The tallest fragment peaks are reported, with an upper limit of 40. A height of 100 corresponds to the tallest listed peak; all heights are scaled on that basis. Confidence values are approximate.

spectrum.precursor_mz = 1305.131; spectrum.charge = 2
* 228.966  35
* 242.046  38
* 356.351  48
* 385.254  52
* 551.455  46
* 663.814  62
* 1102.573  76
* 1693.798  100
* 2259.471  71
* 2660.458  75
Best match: SASPEPIYATIDFDEANQAGFPLR
Probability: 0.60
Runners-up: other, probability 0.40
Measured neutral mass: 2608.247 Da
Labelled peaks: 385.254 = y(3), 1102.573 = y(10), 1693.798 = y(15)

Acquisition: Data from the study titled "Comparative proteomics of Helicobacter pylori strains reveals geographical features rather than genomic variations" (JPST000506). Experimental condition: organism: Helicobacter pylori. Digestion: trypsin.